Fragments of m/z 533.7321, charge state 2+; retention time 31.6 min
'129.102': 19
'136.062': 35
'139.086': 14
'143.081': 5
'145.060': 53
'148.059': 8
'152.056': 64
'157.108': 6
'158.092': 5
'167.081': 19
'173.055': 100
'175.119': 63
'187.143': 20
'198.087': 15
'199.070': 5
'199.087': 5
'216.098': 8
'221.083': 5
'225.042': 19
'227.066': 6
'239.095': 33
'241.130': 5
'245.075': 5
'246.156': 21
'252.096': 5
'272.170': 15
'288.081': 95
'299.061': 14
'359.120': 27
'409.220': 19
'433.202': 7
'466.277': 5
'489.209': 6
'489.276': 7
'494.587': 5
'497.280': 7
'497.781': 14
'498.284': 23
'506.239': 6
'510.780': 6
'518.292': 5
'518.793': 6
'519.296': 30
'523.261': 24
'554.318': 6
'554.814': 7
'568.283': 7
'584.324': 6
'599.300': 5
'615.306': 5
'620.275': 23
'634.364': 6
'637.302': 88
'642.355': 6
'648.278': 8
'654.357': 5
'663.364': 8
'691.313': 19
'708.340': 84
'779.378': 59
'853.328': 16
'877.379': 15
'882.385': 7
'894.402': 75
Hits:
1. [Carbamyl]-EDAANNYAR | high
Molecular formula: C42H63N15O18; Calculated mass: 1065.4476 Da; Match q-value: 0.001
Explained peaks: 175.119 y1 | 246.156 y2 | 409.220 y3 | 523.261 y4 | 637.302 y5 | 708.340 y6 | 779.378 y7 | 894.402 y8 | 173.055 b1 | 288.081 b2 | 359.120 b3 | 157.108 y1-H2O | 158.092 y1-NH3 | 506.239 y4-NH3 | 620.275 y5-NH3 | 691.313 y6-NH3 | 877.379 y8-NH3 | 145.060 a1 | 143.081 int AA

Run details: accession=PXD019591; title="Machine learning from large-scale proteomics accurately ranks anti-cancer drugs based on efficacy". Sample: Homo sapiens. Experimental condition: material: cancer cell line. The peptides result from digestion with trypsin. The spectra come from Q Exactive Plus, and fragmentation was by HCD.